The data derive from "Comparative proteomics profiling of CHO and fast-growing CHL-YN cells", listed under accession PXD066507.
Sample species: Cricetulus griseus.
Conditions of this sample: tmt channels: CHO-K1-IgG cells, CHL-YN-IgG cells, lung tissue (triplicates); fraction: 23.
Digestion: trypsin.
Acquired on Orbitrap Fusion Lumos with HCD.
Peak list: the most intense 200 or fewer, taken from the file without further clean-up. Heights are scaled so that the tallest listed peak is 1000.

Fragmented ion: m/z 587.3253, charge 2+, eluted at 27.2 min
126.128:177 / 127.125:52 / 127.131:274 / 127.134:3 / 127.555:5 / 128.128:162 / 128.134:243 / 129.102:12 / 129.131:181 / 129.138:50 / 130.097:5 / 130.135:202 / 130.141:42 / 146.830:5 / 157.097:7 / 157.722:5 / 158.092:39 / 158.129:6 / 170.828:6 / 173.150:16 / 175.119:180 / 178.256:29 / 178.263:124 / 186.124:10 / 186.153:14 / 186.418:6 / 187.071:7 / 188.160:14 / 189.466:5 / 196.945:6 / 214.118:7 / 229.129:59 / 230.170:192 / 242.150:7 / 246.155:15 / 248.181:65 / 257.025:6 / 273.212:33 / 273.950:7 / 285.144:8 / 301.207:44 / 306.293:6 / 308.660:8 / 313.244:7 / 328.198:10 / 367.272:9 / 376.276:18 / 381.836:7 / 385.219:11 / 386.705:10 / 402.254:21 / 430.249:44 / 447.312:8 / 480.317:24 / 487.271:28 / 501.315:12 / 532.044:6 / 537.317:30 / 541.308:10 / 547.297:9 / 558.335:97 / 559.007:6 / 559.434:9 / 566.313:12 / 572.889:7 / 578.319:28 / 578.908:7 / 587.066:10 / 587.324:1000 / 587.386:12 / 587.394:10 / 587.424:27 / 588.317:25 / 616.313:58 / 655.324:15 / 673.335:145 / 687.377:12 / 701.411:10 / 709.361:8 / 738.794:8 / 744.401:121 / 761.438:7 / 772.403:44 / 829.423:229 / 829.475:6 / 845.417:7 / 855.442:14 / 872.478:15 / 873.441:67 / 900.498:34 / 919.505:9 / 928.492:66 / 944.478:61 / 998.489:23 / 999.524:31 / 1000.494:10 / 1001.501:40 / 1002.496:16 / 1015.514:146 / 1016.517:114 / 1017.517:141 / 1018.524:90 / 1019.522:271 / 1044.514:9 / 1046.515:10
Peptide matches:
* [+229.1629]-AEGEGVGVAR (almost certain, 99%)
Mods: a TMT 6/10/11-plex tag on the N-terminus
Chemical formula: C46[13C]4H85N14[15N]O17
Explained intensity: 72%
Cleavages seen: 9 of 9
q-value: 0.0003
Residues whose order the peaks leave open: none
Marked peaks: reporter ion at 126.13, reporter ion at 127.13, reporter ion at 127.13, reporter ion at 127.13, reporter ion at 128.13, reporter ion at 128.13, int GV-CO at 129.10, reporter ion at 129.13, reporter ion at 129.14, reporter ion at 130.14, reporter ion at 130.14, int GV at 157.10, y1-NH3 at 158.09, y1 at 175.12, int EG at 187.07, int GVG at 214.12, y2-NH3 at 229.13, cleaved tag at 230.17, y2 at 246.16, a1 at 273.21, b1 at 301.21, y3-NH3 at 328.20, y4-NH3 at 385.22, a2 at 402.25, b2 at 430.25, b3 at 487.27, y5 at 501.32, y6-NH3 at 541.31, y6 at 558.34, p-H2O++ at 578.32, p++ at 587.32, a4 at 588.32, b4 at 616.31, b5-H2O at 655.32, b5 at 673.34, y7 at 687.38, y8 at 744.40, b6 at 772.40, b7 at 829.42, y9 at 873.44, a8 at 900.50, b8 at 928.49, b9 at 999.52